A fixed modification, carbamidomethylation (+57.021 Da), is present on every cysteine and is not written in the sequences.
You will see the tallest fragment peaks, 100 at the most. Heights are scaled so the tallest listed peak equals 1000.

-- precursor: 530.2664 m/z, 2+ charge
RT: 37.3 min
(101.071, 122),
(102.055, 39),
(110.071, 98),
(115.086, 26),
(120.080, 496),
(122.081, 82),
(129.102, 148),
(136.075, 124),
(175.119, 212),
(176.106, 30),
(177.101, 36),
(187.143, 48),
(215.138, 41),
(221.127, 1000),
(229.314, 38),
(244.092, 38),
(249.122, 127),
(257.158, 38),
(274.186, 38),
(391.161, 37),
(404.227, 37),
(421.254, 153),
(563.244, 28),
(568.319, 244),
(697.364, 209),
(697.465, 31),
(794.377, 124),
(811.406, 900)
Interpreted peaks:
imm E	102.055
imm F	120.080
y1	175.119
a2	221.127
NE internal	244.092
b2	249.122
y2-NH3	257.158
y2	274.186
FNE internal	391.161
y3-NH3	404.227
y3	421.254
y4	568.319
y5	697.364
y6-NH3	794.377
y6	811.406
ID: TFNEFFVR, probability 99%
PTMs: none
Theoretical neutral mass: 1058.5185 Da
Precursor error: -0.3 ppm
Matched intensity: 81%
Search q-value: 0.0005
Order not fixed by the main ion series: T1-F2

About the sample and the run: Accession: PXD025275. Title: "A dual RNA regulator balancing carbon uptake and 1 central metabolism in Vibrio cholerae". The sample was sourced from Vibrio cholerae O1 biovar El Tor str. N16961. Conditions of this sample: material: cell lysate immunoprecipitate; genotype: wild type with SPA-tagged vcdP over-expression plasmid; treatment: anti-FLAG pull-down; medium: LB; time: mid-log phase. Protein digestion was performed with trypsin. Tandem mass spectra were obtained on Q Exactive Plus by means of HCD fragmentation.